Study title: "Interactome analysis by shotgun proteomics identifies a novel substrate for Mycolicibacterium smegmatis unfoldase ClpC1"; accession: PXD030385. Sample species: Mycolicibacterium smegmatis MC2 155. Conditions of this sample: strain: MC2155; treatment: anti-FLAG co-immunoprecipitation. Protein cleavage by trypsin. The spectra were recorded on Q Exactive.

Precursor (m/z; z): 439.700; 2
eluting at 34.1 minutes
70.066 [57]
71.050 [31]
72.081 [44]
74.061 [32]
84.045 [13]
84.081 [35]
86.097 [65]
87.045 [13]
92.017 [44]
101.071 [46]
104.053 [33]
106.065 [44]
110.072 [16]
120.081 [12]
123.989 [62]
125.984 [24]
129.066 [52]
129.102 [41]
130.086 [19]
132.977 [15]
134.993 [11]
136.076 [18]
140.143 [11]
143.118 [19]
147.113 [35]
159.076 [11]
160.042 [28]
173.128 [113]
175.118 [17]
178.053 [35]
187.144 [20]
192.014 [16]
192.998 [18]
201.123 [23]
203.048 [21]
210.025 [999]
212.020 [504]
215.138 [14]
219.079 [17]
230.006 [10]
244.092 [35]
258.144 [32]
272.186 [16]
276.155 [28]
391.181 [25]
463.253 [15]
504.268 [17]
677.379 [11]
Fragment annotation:
m/z 147.113: y(1)+ +K
m/z 276.155: y(2)+ +E
m/z 391.181: y(3)+ +D
m/z 504.268: y(4)+ +I
m/z 129.066: b(2)+ +AG
m/z 244.092: b(3)+ +D
m/z 129.102: y(1)-H2O+
m/z 130.086: y(1)-NH3+
m/z 258.144: y(2)-H2O+
m/z 101.071: a(2)+
m/z 84.045: imm E-H2O
m/z 84.081: imm K-NH3
m/z 86.097: imm L/I
m/z 104.053: imm M
Sequence: AGDMIDEK
Estimated probability: 0.90
Elemental formula: C35H59N9O15S | Calculated mass: 877.3851 Da | Bond coverage: 6 of 7 | Protein match: Kanamycin biosynthetic protein (MSMEG_5635, A0R3Y1) | Protein's organism: Mycolicibacterium smegmatis | Order not fixed by the main ion series: A1-G2